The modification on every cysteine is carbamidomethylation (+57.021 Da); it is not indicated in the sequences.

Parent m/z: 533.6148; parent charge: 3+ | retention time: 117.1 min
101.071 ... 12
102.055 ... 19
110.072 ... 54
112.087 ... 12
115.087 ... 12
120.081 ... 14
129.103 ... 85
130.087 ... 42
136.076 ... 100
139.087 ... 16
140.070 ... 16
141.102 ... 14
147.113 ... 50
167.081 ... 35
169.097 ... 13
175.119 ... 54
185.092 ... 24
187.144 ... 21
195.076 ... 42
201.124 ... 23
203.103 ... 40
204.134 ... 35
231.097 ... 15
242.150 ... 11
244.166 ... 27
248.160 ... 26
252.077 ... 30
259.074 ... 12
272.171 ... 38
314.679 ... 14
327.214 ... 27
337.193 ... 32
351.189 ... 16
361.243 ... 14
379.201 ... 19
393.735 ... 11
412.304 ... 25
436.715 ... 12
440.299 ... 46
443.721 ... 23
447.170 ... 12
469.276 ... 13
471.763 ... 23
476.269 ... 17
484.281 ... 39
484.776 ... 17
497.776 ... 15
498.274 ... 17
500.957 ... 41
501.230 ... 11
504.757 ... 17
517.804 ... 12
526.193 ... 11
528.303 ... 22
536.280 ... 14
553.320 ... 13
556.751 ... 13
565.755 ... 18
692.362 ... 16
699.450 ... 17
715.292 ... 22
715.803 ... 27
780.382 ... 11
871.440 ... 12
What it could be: {"S(ph)PTKAPHLQLIEGK": 0.80, "SPT(ph)KAPHLQLIEGK": 0.15}
Protein: Band 4.1-like protein 2 (EPB41L2, O43491) | Protein positions: 598-611 | Organism: Homo sapiens | Observed mass: 1597.823 Da
Labelled peaks under the best match: 147.11 = y1, 204.13 = y2, 469.28 = y8^2, 517.80 = y9^2, 553.32 = y10^2, 129.10 = y1-18, 130.09 = y1-17, 167.08 = b2-98, 351.19 = b7-98^2, 471.76 = b9-98^2, 528.30 = b10-98^2, 500.96 = prec-98^3, 101.07 = Q immonium, 102.06 = E immonium, 110.07 = H immonium

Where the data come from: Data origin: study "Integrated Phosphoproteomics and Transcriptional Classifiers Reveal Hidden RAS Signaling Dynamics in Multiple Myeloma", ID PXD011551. Sample organism: Homo sapiens. Sample conditions: health: multiple myeloma; strain: MM.1S; extract: phosphopeptide enrichment (Fe3+-IMAC). The sample was digested using trypsin. Which instrument and fragmentation? Q Exactive Plus and HCD.